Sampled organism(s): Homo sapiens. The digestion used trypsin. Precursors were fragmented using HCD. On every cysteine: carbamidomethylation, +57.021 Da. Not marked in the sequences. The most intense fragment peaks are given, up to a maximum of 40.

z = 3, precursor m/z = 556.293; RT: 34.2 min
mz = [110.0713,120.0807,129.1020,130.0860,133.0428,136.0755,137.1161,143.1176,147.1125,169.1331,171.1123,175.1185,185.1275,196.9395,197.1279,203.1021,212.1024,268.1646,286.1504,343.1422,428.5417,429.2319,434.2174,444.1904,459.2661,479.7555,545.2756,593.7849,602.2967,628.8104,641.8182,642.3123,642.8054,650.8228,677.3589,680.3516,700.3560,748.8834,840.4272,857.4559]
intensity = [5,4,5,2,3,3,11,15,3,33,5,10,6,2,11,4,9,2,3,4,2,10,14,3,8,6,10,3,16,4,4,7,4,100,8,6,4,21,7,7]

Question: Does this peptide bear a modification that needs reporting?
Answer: No reportable modification.

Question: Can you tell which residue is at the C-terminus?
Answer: Arginine, i.e. R.

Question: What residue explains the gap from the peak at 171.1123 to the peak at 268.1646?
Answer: The gap equals 97.0523 and corresponds to proline (P), which has a residue mass of 97.0528.

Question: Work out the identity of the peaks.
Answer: y1 = 175.1185; y8 = 857.4559; y8(2+) = 429.2319; y9(2+) = 479.7555; y10(2+) = 545.2756; y11(2+) = 602.2967; y12(2+) = 650.8228; y13(2+) = 700.3560; y14(2+) = 748.8834; b2 = 171.1123; b3 = 268.1646; y2-H2O = 286.1504; y8-NH3 = 840.4272; y11-NH3(2+) = 593.7849; y12-H2O(2+) = 641.8182; y12-NH3(2+) = 642.3123; a2 = 143.1176; internal VP-CO = 169.1331; internal VP = 197.1279; internal PN = 212.1024; internal PNM = 343.1422; internal PNMT = 444.1904

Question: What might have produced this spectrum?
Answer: AVPVPNMTPSGVGRER (99%)

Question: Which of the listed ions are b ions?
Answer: b2 and b3.

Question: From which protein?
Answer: Pyridoxal-dependent decarboxylase domain-containing protein 1 (PDXDC1, Q6P996), residues 407 to 422.

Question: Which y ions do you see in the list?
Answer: y1, y8, y9, y10, y11, y12, y13 and y14.